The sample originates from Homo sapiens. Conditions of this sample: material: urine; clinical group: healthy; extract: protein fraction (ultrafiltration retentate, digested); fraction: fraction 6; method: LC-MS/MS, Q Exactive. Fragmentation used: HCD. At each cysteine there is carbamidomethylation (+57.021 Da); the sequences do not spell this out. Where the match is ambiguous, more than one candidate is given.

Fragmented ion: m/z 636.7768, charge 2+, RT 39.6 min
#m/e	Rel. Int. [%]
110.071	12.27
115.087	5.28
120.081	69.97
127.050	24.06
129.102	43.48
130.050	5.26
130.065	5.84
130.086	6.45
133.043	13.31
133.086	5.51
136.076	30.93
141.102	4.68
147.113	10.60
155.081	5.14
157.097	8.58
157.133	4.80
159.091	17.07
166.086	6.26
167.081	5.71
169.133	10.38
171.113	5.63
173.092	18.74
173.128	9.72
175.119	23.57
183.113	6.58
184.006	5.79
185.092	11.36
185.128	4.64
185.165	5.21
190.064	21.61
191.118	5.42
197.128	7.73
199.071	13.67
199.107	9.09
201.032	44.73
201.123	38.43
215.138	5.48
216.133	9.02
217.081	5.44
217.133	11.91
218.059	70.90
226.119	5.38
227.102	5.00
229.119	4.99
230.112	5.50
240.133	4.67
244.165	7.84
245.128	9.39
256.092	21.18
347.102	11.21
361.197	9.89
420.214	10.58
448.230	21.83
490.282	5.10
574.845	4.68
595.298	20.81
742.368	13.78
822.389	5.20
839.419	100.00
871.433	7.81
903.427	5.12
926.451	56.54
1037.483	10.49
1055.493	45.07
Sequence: GCESPFFSWR, very high, 99%
PTMs: only the fixed ones | Formula: C58H77N15O16S | Precursor mass error: -0.2 ppm | Bond coverage: 8 of 9 | Source protein: Vascular cell adhesion protein 1 (VCAM1, P19320) | Protein positions: 51-60 | Residues the ladder does not order: G1-C2
What each peak is: y1 (175.119) | y2 (361.197) | y3 (448.230) | y4 (595.298) | y5 (742.368) | y6 (839.419) | y6(2+) (420.214) | y7 (926.451) | y8 (1055.493) | b2 (218.059) | b3 (347.102) | y6-NH3 (822.389) | y8-H2O (1037.483) | a2 (190.064) | int SP-CO (157.097) | int SP-H2O (167.081) | int SP (185.092) | int ES-H2O (199.071) | int ES (217.081) | int PF-CO (217.133) | int PF (245.128) | immonium F (120.081) | immonium C(cam) (133.043) | immonium W (159.091)